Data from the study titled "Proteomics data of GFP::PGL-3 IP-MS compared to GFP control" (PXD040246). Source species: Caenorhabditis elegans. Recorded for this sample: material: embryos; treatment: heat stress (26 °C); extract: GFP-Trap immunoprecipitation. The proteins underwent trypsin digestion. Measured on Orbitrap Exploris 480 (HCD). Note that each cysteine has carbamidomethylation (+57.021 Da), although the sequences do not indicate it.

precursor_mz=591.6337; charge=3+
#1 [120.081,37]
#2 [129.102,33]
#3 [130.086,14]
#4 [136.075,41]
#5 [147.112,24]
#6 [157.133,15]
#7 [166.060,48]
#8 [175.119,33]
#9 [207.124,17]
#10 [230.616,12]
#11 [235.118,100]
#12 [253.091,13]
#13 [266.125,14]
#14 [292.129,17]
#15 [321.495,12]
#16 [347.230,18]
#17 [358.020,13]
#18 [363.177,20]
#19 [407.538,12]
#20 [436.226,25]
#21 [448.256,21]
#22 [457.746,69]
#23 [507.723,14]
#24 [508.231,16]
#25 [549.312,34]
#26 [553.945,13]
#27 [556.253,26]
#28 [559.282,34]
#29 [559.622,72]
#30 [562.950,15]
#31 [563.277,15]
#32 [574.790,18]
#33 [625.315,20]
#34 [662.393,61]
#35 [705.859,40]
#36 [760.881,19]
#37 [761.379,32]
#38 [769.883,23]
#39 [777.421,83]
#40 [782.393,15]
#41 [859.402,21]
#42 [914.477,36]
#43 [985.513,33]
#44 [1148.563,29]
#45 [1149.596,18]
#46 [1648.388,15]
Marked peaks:
F immonium: 120.081
Y immonium: 136.075
y1: 175.119
a2: 207.124
b2: 235.118
internal HD: 253.091
internal HQ: 266.125
internal QY: 292.129
b3: 363.177
y3: 436.226
y7²⁺: 457.746
b4-H2O: 508.231
y4: 549.312
b9²⁺: 556.253
y13³⁺: 559.282
y9²⁺: 574.790
b5: 625.315
y5: 662.393
y11²⁺: 705.859
y12-H2O²⁺: 760.881
y12-NH3²⁺: 761.379
y12²⁺: 769.883
y6: 777.421
b7: 859.402
y7: 914.477
y8: 985.513
y9: 1148.563
Candidates, best first:
* PHQYVYAHDLLFNR	99%
Molecular formula: C83H117N23O21 | Theoretical neutral mass: 1771.8794 Da | Explained intensity: 70% | Protein: Winged helix-turn-helix domain-containing protein (CELE_H14E04.2, H2L0A6) | Position in protein: 377-390 | Observed mass: 1771.879 Da